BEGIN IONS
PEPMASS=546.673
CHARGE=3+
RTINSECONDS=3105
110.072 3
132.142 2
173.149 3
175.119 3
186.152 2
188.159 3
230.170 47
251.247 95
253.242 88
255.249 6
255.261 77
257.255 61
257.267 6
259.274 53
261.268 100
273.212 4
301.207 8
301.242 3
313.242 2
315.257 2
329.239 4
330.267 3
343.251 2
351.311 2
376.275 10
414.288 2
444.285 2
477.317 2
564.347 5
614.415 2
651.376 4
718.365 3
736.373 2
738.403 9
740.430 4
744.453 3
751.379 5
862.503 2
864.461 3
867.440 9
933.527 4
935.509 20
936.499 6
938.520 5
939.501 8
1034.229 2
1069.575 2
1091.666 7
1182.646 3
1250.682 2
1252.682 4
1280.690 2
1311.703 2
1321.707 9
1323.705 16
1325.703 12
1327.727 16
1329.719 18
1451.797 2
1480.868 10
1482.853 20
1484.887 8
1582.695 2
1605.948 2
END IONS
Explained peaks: 273.212 [a1] | 301.207 [b1] | 376.275 [y1] | 414.288 [b2] | 477.317 [y2] | 564.347 [y3] | 651.376 [y4] | 738.403 [y5] | 867.440 [y6]
Matches:
#1 (tmt)-ALK(tmt)ESSSTK(tmt) (confidence 90%)
Mods: a TMT 6/10/11-plex tag on the N-terminus, a TMT 6/10/11-plex tag on K3 and a TMT 6/10/11-plex tag on K9 | Molecular formula: C63[13C]12H131N14[15N]3O22 | Explained intensity: 6% | Cleavages seen: 8 of 8 | Protein match: DPY30 domain-containing protein (MGAL_10B061985, A0A8B6HE47) | Protein's organism: Mytilus galloprovincialis

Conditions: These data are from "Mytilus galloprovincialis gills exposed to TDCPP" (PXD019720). Source species: Mytilus galloprovincialis. Sample conditions: run type: fraction series; material: gills; mixed conditions: control, solvent control (acetone) and TDCPP 10 µg/L at 7 and 28 days; extract: high pH reversed-phase peptide fraction; fraction: fraction 6. The peptides come from proteins digested with trypsin. Measurements were performed with LTQ Orbitrap Elite as the instrument.